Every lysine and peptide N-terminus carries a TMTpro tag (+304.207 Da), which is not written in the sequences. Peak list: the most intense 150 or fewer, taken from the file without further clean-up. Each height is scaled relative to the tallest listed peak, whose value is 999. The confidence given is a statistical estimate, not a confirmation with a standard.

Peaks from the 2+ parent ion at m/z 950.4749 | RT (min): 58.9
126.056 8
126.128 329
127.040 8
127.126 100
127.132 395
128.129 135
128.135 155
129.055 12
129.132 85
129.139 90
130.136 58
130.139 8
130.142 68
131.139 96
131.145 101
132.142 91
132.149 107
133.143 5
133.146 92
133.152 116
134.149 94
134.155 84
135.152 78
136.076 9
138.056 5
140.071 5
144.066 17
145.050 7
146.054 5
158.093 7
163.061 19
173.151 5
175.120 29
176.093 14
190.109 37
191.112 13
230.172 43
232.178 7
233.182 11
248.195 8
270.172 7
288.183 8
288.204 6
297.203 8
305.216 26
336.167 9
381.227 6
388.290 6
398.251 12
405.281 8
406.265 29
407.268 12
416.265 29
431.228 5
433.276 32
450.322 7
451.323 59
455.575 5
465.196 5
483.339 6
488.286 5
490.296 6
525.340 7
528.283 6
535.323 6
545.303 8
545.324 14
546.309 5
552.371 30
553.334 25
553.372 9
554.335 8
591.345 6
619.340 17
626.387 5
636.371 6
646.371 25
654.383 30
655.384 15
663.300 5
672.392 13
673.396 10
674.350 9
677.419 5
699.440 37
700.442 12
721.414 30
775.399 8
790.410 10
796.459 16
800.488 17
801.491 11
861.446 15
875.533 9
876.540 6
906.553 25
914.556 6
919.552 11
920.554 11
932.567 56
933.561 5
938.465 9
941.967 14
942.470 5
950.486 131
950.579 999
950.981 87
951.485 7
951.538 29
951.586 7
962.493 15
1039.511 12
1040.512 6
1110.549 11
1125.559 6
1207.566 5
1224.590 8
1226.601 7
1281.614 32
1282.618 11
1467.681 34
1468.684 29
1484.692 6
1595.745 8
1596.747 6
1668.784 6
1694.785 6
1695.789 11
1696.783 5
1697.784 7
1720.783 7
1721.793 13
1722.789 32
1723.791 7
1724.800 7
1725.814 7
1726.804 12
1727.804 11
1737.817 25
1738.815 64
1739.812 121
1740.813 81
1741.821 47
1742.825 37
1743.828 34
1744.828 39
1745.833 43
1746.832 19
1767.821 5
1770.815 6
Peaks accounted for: reporter ion 126.128; reporter ion 127.126; reporter ion 127.132; reporter ion 128.129; reporter ion 128.135; reporter ion 129.132; reporter ion 129.139; reporter ion 130.136; reporter ion 130.139; reporter ion 130.142; reporter ion 131.139; reporter ion 131.145; reporter ion 132.142; reporter ion 132.149; reporter ion 133.143; reporter ion 133.146; reporter ion 133.152; reporter ion 134.149; reporter ion 134.155; reporter ion 135.152; imm(Y) 136.076; y1-NH3 158.093; y1 175.120; y2 288.204; tag ion 305.216; y3-H2O 398.251; a1 405.281; y3 416.265; b1 433.276; b2 490.296; y4-NH3 528.283; y4 545.303; y4 isotope 546.309; a3 591.345; b3 619.340; y5 674.350; y6 775.399; b5 790.410; b6 861.446; y7 938.465; prec-NH3++ 941.967; prec-NH3++ isotope 942.470; b7 962.493; y8 1039.511; y8 isotope 1040.512; y9 1110.549; b8 1125.559; y10-NH3 1207.566; y10 1224.590; b9 1226.601; y11 1281.614; y11 isotope 1282.618; y13 1467.681; y13 isotope 1468.684; b11 1484.692
Top hit: QGEGNATYTEEQLR, 0.99
Modified residues: only the fixed ones
Molecular formula: C73[13C]7H127N21[15N]2O30
Precursor error: +3.0 ppm
Bond coverage: 13 of 13
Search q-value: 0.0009
Protein match: DnaJ homolog subfamily C member 18 (Dnajc18, Q9CZJ9)
Order taken from the database: none

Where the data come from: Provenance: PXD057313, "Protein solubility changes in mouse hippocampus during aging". Organism: Mus musculus. The study examines how protein solubility changes in the mouse hippocampus during aging, profiling soluble and insoluble protein fractions. Samples from different ages and fractions were labelled with 18-plex TMT, pooled, and fractionated by basic pH reverse phase chromatography, so each run holds all conditions. Recorded for this sample: run type: fraction series; material: hippocampus; fraction: 12. The proteins were cleaved with trypsin. Acquisition: HCD on Orbitrap Exploris 480.